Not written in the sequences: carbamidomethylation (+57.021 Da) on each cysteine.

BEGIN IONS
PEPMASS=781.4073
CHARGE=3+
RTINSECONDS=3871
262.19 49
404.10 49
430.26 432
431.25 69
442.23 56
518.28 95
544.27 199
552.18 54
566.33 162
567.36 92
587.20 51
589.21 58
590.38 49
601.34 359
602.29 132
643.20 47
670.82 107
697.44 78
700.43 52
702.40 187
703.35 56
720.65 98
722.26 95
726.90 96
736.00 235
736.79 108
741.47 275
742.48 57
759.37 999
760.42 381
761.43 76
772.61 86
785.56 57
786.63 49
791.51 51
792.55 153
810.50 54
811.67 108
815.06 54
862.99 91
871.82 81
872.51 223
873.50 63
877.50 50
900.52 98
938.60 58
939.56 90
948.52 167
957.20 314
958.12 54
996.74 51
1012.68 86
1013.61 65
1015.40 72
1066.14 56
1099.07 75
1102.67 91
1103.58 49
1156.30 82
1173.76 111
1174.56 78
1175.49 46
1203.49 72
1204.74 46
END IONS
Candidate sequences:
  LRTETAILDGVDWLGTGNPADK (prob. 0.99)
Modified residues: none
Share of listed intensity explained: 56%
Cleavages seen: 8 of 21
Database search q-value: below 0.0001
Stretches of unproven order: L1-I7, L8-D9, G10-W13, T16-G17, P19-A20, D21-K22
Ion assignments: {"y2 +DK": 262.19, "y4 +PA": 430.26, "y5 +N": 544.27, "y7 +TG": 702.40, "y8 +G": 759.37, "y9 +L": 872.51, "b7": 785.56, "b9 +LD": 1013.61, "b13 2+": 736.00, "b14 2+ +L": 792.55, "b18 2+": 957.20, "y8-H2O": 741.47, "b13-H2O 2+": 726.90, "y6 or b5": 601.34, "y17 2+ or b16 2+": 871.82, "y4 13C": 431.25, "y7 13C": 703.35, "y8-H2O 13C": 742.48, "y8 13C": 760.42, "y9 13C": 873.50}

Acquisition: Source species: Cutibacterium granulosum DSM 20700. The proteins were cleaved with trypsin. MS/MS on Orbitrap Fusion Lumos, fragmentation by CID. Fragments were measured at unit resolution, so match them within 0.5 m/z.